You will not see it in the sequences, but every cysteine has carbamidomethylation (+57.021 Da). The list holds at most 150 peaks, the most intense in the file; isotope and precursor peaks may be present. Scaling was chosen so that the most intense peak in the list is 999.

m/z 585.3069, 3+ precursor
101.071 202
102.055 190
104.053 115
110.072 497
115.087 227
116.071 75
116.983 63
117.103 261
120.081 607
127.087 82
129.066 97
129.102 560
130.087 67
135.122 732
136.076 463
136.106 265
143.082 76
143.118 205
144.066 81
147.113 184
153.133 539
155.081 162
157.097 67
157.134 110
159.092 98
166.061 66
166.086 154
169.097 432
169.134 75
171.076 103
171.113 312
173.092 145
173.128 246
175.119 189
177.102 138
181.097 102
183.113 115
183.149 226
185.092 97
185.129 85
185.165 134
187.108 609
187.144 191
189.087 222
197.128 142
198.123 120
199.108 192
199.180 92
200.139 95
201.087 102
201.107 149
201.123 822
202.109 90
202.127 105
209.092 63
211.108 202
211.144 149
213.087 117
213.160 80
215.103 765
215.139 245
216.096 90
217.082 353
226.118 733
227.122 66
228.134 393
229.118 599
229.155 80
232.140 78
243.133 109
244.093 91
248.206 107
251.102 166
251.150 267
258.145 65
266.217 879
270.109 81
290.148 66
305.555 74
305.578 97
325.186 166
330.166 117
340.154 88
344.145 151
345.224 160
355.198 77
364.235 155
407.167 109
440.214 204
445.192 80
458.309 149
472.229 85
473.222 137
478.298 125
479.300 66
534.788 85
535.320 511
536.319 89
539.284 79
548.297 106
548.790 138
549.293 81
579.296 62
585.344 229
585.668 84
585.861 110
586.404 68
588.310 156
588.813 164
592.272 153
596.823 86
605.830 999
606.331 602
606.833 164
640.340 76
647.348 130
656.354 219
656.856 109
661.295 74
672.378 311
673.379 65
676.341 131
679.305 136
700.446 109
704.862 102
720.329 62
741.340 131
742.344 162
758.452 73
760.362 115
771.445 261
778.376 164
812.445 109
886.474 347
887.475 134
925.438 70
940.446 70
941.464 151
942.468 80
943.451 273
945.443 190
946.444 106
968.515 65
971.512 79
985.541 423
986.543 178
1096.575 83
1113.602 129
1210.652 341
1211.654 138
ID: VDIDTPQVDVHGPDLK(+6) [99%]
Modifications: a heavy SILAC label on K16; Elemental formula: C70[13C]6H122N20O27; Calculated mass: 1752.8990 Da; Bonds covered: 12 of 15; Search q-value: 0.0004; Organism: Mus musculus; Neutral mass: 1752.899 Da
Identified fragments:
mz,ion
101.071,imm(Q)
110.072,imm(H)
135.122,y1-H2O
136.106,y1-NH3
153.133,y1
187.108,a2
215.103,b2
248.206,y2-H2O
266.217,y2
270.109,int. GPD
325.186,int. PQV
330.166,int. IDT
344.145,int. DID
407.167,int. HGPD
440.214,int. PQVD
445.192,int. DIDT
478.298,y4
479.300,y4 13C
535.320,y5
536.319,y5 13C
539.284,int. PQVDV
548.297,y10-H2O++
548.790,y10-NH3++
549.293,y10-NH3++ 13C
596.823,y11-H2O++
605.830,y11++
606.331,y11++ 13C
606.833,y11++ 13C2
647.348,y12-H2O++
656.354,y12++
656.856,y12++ 13C
672.378,y6
673.379,y6 13C
676.341,int. PQVDVH
704.862,y13-H2O++
771.445,y7
886.474,y8
887.475,y8 13C
968.515,y9-NH3
985.541,y9
986.543,y9 13C
1096.575,y10-NH3
1113.602,y10
1210.652,y11
1211.654,y11 13C

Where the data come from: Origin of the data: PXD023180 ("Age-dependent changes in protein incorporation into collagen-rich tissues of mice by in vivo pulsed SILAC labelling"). Taxon: Mus musculus. Sample conditions: treatment: pulsed SILAC heavy lysine diet. Digestion: trypsin. Dissociation method: HCD.